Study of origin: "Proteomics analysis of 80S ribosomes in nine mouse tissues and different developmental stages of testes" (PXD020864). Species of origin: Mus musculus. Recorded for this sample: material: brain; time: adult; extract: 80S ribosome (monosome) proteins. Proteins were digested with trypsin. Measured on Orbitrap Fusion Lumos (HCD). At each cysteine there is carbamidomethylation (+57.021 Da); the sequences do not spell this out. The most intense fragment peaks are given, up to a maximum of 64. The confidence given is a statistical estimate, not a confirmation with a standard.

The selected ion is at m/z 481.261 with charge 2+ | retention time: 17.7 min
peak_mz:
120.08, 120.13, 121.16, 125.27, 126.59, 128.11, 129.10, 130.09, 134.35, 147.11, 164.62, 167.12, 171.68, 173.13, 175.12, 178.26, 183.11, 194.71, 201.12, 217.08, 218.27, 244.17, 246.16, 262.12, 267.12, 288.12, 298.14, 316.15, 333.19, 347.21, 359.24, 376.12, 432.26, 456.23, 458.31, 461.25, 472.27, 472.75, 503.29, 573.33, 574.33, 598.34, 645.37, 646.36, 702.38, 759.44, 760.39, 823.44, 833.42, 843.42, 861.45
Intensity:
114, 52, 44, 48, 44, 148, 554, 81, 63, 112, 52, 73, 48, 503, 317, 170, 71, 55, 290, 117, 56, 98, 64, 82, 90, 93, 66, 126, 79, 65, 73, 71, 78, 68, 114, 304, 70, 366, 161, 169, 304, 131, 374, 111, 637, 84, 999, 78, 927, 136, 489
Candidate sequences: {"KMEDVIAR": 0.99}
Monoisotopic mass: 960.5063 Da | Intensity explained: 29% | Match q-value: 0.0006 | From protein: Regulator of G-protein signaling 7 (Rgs7, O54829) | Measured neutral mass: 960.507 Da | Residues the ladder does not order: none
Fragment ions:
m/z 175.12: y1+
m/z 246.16: y2+
m/z 359.24: y3+
m/z 458.31: y4+
m/z 573.33: y5+
m/z 702.38: y6+
m/z 833.42: y7+
m/z 472.75: parent-NH3++
m/z 376.12: int. MED
Likely also present: VTDALNATR (2+, m/z 480.76): b2+ 201.12, b3+ 316.15, y3+ 347.21, y4+ 461.25, y5+ 574.33, y6+ 645.37, y7+ 760.39